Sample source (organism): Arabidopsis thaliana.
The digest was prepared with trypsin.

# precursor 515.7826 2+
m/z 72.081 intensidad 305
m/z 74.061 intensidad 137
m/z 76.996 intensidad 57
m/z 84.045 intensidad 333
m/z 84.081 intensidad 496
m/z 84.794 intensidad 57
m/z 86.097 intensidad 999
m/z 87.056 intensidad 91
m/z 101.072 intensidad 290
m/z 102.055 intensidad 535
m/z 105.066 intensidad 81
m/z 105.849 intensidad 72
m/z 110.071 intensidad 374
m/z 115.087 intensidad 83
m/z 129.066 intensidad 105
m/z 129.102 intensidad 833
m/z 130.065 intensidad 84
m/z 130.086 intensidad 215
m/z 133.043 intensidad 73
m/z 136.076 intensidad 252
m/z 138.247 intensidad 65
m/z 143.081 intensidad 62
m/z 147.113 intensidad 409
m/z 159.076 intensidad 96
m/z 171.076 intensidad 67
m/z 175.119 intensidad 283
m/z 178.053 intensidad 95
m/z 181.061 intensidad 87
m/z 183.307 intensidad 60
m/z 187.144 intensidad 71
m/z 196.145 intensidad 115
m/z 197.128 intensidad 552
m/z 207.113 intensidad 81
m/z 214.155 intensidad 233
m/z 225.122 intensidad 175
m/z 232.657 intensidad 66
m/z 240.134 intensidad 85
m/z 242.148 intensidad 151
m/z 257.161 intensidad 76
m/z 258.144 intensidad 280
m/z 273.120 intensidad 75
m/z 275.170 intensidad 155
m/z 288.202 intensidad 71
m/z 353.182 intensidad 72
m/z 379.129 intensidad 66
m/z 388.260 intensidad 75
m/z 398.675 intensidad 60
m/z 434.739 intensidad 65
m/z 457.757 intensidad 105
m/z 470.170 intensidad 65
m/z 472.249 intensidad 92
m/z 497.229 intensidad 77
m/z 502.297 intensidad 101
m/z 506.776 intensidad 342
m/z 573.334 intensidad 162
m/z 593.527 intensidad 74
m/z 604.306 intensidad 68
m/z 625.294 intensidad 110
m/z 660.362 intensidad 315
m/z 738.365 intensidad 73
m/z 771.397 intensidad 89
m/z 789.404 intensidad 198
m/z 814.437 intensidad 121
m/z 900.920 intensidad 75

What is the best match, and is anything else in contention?
- QLESANLQK (prob. 0.99)

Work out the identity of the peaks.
{"84.045": "imm E-H2O", "84.081": "imm K-NH3", "86.097": "imm L/I", "87.056": "imm N", "101.072": "a1", "102.055": "imm E", "129.102": "y1-H2O", "130.086": "y1-NH3", "147.113": "y1", "214.155": "a2", "225.122": "b2-NH3", "242.148": "b2", "257.161": "y2-H2O", "258.144": "y2-NH3", "273.120": "internal SAN", "275.170": "y2", "353.182": "b3-H2O", "388.260": "y3", "502.297": "y4", "506.776": "precursor-H2O²⁺", "573.334": "y5", "625.294": "b6-H2O", "660.362": "y6", "738.365": "b7-H2O", "771.397": "y7-H2O", "789.404": "y7"}

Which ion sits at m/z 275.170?
At m/z 275.170 the ion is y2, which denotes the last 2 residues (QK), charge 1+.

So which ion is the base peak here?
The peak at m/z 86.097 comes from imm L/I, that is, the immonium ion of leucine or isoleucine.

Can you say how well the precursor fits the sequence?
Error +5.0 ppm vs. calculated m/z 515.7800.

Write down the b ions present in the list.
b2.